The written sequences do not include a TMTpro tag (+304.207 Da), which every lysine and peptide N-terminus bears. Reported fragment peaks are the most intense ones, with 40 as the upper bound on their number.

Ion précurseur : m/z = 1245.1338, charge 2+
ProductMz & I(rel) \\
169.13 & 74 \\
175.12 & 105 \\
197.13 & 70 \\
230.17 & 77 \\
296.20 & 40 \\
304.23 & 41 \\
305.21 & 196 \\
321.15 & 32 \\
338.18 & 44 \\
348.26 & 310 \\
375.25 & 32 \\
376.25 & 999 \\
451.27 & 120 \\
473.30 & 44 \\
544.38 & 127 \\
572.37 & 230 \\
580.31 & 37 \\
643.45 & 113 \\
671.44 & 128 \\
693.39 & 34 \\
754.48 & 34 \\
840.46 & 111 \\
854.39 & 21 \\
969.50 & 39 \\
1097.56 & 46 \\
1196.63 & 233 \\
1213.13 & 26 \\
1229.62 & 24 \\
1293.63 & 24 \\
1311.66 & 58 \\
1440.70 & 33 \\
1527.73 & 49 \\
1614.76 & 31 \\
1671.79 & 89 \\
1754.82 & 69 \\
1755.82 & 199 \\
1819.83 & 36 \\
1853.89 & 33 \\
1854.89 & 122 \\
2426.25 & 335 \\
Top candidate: APVVM(+15.99)GSSEDVQEFLEIYR
Confidence in the match: very strong, 99%
Could also be: none
Modified residues: oxidation on M5
Molecular formula: C104[13C]7H174N24[15N]2O36S
Mass error: +2.0 ppm
Bonds covered: 18 of 18
Neutral mass: 2488.253 Da
Residues whose order the peaks leave open: none
Ion assignments:
mz,ion
376.25,b1+
348.26,a1+
1196.63,y9+
572.37,b3+
305.21,tag ion
671.44,b4+
544.38,a3+
451.27,y3+
643.45,a4+
840.46,y6+
175.12,y1+
1671.79,y14+
169.13,internal PV-CO
197.13,internal PV
1754.82,y15-CH4SO+
1311.66,y10+
1527.73,y12+
1097.56,y8+
473.30,b2+
338.18,y2+
296.20,internal PVV
969.50,y7+
580.31,y4+
754.48,b5-CH4SO+
693.39,y5+
1440.70,y11+
1853.89,y16-CH4SO+
321.15,y2-NH3+
1614.76,y13+
1213.13,precursor-CH4SO++
1229.62,b10-CH4SO+
1293.63,b10+

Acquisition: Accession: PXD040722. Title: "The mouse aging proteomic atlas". This one is from Mus musculus. Sample details: strain: C57BL/6J; genotype: wild type; mixed in run: ages 6, 15, 24 and 30 months. Proteins were subjected to digestion with trypsin. Tandem mass spectra were obtained on Orbitrap Fusion Lumos.